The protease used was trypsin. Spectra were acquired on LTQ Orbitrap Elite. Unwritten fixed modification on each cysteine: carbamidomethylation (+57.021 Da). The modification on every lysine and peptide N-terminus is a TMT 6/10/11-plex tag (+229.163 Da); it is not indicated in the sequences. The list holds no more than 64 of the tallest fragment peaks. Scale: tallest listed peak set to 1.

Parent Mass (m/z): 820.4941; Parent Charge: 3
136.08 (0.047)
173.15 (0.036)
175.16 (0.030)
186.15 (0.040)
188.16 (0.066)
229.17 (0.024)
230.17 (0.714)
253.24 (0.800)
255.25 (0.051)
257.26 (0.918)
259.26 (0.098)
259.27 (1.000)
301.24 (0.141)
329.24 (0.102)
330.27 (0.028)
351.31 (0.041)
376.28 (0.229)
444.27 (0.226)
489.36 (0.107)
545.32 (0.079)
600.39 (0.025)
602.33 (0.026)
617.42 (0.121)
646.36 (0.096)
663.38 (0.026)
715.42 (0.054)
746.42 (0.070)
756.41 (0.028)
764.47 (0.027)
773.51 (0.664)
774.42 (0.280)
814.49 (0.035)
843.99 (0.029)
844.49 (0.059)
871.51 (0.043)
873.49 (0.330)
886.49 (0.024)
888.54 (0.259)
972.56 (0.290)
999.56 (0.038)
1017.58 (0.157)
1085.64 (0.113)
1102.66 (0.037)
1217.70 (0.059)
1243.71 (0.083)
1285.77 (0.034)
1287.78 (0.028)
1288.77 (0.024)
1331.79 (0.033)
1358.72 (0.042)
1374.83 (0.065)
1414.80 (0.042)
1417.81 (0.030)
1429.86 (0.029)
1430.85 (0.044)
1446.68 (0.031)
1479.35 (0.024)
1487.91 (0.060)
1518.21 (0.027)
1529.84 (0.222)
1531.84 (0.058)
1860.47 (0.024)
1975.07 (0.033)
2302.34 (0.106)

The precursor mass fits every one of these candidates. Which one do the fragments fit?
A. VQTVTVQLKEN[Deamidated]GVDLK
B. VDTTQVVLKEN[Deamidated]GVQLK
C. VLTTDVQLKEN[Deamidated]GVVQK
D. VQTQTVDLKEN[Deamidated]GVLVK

Answer: B, VDTTQVVLKEN[Deamidated]GVQLK. b and y ion matches: 3 for A, 17 for B, 2 for C and 2 for D.

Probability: 0.99
What each peak is: 230.17 [tag ion] | 301.24 [a1] | 329.24 [b1] | 376.28 [y1] | 444.27 [b2] | 489.36 [y2] | 545.32 [b3] | 600.39 [y3-NH3] | 602.33 [internal KEN[Deamidated]] | 617.42 [y3] | 646.36 [b4] | 715.42 [internal LKEN[Deamidated]] | 746.42 [a5] | 756.41 [b5-H2O] | 773.51 [y5] | 774.42 [b5] | 814.49 [p-H2O^3] | 843.99 [b11^2] | 844.49 [b11^2 iso1] | 871.51 [y6-NH3] | 873.49 [b6] | 888.54 [y6] | 972.56 [b7] | 999.56 [y7-H2O] | 1017.58 [y7] | 1085.64 [b8] | 1374.83 [y8] | 1487.91 [y9]